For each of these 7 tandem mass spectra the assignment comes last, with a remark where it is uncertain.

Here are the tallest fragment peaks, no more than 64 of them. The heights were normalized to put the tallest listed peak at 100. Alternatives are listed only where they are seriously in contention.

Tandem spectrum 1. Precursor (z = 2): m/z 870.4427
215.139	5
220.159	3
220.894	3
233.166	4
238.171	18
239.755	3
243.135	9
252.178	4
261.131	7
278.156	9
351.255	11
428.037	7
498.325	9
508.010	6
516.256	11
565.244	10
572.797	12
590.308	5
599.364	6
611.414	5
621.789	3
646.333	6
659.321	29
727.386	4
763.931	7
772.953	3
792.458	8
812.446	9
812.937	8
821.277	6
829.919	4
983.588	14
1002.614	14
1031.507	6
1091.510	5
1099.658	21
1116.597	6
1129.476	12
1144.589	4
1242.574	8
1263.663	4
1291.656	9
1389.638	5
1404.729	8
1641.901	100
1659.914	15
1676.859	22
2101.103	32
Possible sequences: {"DR(+6.02)PASGS(+79.97)PFQLFLSK(+4.03)": 0.98}
Precursor error: +1.1 ppm
Peaks accounted for: 238.171 y2; 351.255 y3; 498.325 y4; 611.414 y5; 983.588 y8; 812.937 y14^2; 278.156 b2; 590.308 b6; 1129.476 b10; 565.244 b10^2; 1242.574 b11; 621.789 b11^2; 1389.638 b12; 220.159 y2-H2O; 763.931 y14-H3PO4^2; 261.131 b2-NH3; 516.256 b5-NH3; 659.321 b7-H3PO4; 1031.507 b10-H3PO4; 1144.589 b11-H3PO4; 572.797 b11-H3PO4^2; 1291.656 b12-H3PO4; 646.333 b12-H3PO4^2; 1404.729 b13-H3PO4

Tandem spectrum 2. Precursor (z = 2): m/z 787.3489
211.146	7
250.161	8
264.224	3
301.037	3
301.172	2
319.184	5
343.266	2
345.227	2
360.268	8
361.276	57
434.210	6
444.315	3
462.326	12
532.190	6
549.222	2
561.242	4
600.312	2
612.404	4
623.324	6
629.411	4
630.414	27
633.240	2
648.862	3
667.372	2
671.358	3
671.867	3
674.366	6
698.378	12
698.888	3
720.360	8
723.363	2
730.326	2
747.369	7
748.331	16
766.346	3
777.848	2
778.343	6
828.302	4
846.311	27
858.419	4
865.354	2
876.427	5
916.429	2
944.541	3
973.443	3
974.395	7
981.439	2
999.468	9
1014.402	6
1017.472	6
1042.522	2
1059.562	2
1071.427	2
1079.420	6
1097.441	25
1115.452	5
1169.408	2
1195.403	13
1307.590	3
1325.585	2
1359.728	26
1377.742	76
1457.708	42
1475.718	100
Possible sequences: {"R(+6.02)SS(+79.97)DTSGS(+79.97)PATPLK(+4.03)": 0.80, "R(+6.02)S(+79.97)SDTSGS(+79.97)PATPLK(+4.03)": 0.10, "R(+6.02)SS(+79.97)DTS(+79.97)GSPATPLK(+4.03)": 0.05}
Too few site-determining ions to place the modification firmly.
Peaks accounted for for the leading candidate: 264.224 y2; 361.276 y3; 462.326 y4; 630.414 y6; 1042.522 y10; 250.161 b2; 532.190 b4; 633.240 b5; 343.266 y3-H2O; 444.315 y4-H2O; 612.404 y6-H2O; 944.541 y10-H3PO4; 1059.562 y11-H3PO4; 319.184 b3-H3PO4; 434.210 b4-H3PO4; 846.311 b8-H3PO4; 1014.402 b10-H3PO4; 1115.452 b11-H3PO4; 1195.403 b11-H2O; 1325.585 b13-H3PO4; 778.343 precursor-H2O^2

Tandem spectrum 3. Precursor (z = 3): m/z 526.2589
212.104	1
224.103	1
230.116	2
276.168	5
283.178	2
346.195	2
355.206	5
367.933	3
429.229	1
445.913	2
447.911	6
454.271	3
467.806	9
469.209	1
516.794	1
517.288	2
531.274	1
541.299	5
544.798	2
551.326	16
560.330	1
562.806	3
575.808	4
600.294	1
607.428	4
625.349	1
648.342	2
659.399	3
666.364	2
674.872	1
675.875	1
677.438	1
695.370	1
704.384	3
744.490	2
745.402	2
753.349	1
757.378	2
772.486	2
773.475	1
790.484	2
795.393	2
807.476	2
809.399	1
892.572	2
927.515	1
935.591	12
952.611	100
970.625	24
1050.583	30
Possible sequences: {"AGTVS(+79.97)PGK(+4.03)EDPVSSR(+6.02)": 0.99}
Precursor error: +0.6 ppm
Peaks accounted for: 355.206 y3; 454.271 y4; 551.326 y5; 276.168 y5^2; 666.364 y6; 795.393 y7; 927.515 y8; 541.299 y10^2; 230.116 b3; 648.342 y6-H2O; 575.808 y11-H3PO4^2; 625.349 y12-H3PO4^2; 675.875 y13-H3PO4^2; 704.384 y14-H3PO4^2; 212.104 b3-H2O; 562.806 b12-H3PO4^2

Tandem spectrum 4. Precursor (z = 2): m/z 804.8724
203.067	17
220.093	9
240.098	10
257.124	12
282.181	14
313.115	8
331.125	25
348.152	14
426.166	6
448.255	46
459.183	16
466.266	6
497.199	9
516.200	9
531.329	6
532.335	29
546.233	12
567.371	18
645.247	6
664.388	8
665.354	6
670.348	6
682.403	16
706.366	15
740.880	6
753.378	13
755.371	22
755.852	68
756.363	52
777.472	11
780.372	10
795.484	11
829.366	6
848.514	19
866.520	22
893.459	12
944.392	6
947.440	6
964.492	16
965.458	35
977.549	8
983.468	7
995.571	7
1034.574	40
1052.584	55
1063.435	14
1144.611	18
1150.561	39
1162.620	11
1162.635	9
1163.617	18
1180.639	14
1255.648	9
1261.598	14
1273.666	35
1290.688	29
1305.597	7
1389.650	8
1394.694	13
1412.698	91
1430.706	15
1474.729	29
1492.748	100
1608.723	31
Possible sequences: {"SDQQGEALDSS(+79.97)QK(+4.03)K(+4.03)": 0.65, "SDQQGEALDS(+79.97)SQK(+4.03)K(+4.03)": 0.30}
Too few site-determining ions to place the modification firmly.
Peaks accounted for for the leading candidate: 665.354 y5; 780.372 y6; 893.459 y7; 964.492 y8; 1150.561 y10; 203.067 b2; 331.125 b3; 459.183 b4; 516.200 b5; 645.247 b6; 829.366 b8; 944.392 b9; 567.371 y5-H3PO4; 682.403 y6-H3PO4; 795.484 y7-H3PO4; 866.520 y8-H3PO4; 995.571 y9-H3PO4; 1052.584 y10-H3PO4; 1180.639 y11-H3PO4; 1261.598 y11-NH3; 1389.650 y12-NH3; 313.115 b3-H2O; 1608.723 precursor

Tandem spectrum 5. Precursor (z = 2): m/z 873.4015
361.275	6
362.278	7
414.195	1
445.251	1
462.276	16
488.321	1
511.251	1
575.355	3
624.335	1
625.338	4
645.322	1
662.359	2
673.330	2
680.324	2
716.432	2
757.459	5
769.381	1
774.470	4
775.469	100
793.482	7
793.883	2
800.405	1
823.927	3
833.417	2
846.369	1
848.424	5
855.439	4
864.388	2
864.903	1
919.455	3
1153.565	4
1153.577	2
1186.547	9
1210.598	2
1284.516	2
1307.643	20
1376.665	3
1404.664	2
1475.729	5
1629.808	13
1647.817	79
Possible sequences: {"ATVS(+79.97)PGPHAGEAEPPSR(+6.02)": 0.95}
Precursor error: +0.4 ppm
Peaks accounted for: 462.276 y4; 662.359 y6; 848.424 y8; 919.455 y9; 1153.565 y11; 1210.598 y12; 1307.643 y13; 1284.516 b13; 445.251 y4-NH3; 645.322 y6-NH3; 1376.665 y14-H3PO4; 1475.729 y15-H3PO4; 800.405 b9-H3PO4; 1186.547 b13-H3PO4; 864.388 precursor-H2O^2; 864.903 precursor-NH3^2

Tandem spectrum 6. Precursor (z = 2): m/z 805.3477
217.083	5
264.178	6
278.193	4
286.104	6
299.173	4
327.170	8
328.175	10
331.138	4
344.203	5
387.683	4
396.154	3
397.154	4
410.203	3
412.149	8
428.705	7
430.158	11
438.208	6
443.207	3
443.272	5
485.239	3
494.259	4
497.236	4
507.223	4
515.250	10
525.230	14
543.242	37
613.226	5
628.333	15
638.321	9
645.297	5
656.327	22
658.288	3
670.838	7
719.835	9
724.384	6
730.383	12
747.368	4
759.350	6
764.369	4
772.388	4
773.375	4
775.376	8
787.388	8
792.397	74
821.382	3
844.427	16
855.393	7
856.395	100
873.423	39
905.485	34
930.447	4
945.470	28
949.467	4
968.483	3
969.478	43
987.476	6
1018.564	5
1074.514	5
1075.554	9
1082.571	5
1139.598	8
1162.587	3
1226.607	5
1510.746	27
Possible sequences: {"SES(+79.97)SGILPNTTDM(+15.99)R(+6.02)": 0.70, "S(+79.97)ESSGILPNTTDM(+15.99)R(+6.02)": 0.20, "SESS(+79.97)GILPNTTDM(+15.99)R(+6.02)": 0.05}
Too few site-determining ions to place the modification firmly.
Peaks accounted for for the leading candidate: 328.175 y2; 443.207 y3; 645.297 y5; 759.350 y6; 856.395 y7; 428.705 y7^2; 969.478 y8; 485.239 y8^2; 1082.571 y9; 1139.598 y10; 1226.607 y11; 217.083 b2; 264.178 y2-CH4SO; 792.397 y7-CH4SO; 905.485 y8-CH4SO; 1018.564 y9-CH4SO; 286.104 b3-H3PO4; 430.158 b5-H3PO4; 543.242 b6-H3PO4; 656.327 b7-H3PO4; 968.483 b10-H3PO4

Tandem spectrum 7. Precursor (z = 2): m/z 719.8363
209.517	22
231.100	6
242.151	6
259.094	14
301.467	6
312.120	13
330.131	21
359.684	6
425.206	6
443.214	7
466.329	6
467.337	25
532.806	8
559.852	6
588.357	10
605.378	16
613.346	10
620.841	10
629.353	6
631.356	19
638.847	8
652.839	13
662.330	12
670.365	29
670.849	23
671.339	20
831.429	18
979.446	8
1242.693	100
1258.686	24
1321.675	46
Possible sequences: {"EEALQM(+15.99)SS(+79.97)PGR(+6.02)K(+4.03)": 0.60, "EEALQM(+15.99)S(+79.97)SPGR(+6.02)K(+4.03)": 0.10, "another sequence or form": 0.30}
Too few site-determining ions to place the modification firmly.
Peaks accounted for for the leading candidate: 467.337 y4; 259.094 b2; 330.131 b3; 443.214 b4; 979.446 y8-NH3; 312.120 b3-H2O; 425.206 b4-H2O; 231.100 a2; 670.849 precursor-H3PO4^2

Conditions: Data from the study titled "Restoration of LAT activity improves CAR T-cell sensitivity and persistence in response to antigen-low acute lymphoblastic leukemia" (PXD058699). Sample source (organism): Homo sapiens. SDS/TCEP lysis, SP3 digestion with Lys-C/trypsin, TiO2 then Fe-NTA phosphopeptide enrichment, high-pH C18 fractionation into 12 concatenated fractions; SILAC (light/medium/heavy) analysed on Q Exactive HF-X. Proteolysis: trypsin. MS instrument: Q Exactive HF-X. Fragments with a clear isotope pattern were recalculated as singly charged ions.